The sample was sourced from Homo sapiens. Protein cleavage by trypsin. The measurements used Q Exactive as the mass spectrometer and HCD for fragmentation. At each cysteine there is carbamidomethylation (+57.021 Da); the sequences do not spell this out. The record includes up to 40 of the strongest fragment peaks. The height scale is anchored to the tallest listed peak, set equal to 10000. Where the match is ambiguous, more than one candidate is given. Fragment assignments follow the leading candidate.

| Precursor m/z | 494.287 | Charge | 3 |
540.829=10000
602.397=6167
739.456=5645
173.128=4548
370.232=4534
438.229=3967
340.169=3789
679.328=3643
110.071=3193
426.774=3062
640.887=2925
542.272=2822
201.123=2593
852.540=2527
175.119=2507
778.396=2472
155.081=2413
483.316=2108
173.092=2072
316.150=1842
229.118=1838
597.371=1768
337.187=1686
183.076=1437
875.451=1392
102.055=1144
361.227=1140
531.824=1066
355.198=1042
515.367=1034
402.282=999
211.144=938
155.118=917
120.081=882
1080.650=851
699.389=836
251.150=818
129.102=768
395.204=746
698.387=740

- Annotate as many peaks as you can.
  102.055	a1
110.071	imm(H)
173.092	a2
173.128	int(SI-CO)
175.119	y1
183.076	b2-H2O
201.123	int(SI)
229.118	int(ID)
251.150	int(LH)
316.150	int(SID)
361.227	y6-H2O²⁺
370.232	y6²⁺
402.282	y3
426.774	y7²⁺
483.316	y8²⁺
515.367	y4
531.824	y9-H2O²⁺
540.829	y9²⁺
597.371	y10²⁺
602.397	y5
640.887	y11²⁺
739.456	y6
852.540	y7
1080.650	y9

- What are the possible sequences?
  EASIDILHSIVKR - high, 99%

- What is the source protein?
  26S proteasome non-ATPase regulatory subunit 11 (PSMD11, O00231), residues 21 to 33.

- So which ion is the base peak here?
  m/z 540.829 is assigned as y9²⁺, that is, the last 9 residues (DILHSIVKR), charge 2+.

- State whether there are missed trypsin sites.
  1, located after K12.

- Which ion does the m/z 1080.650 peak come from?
  m/z 1080.650, ion y9, the last 9 residues (DILHSIVKR), charge 1+.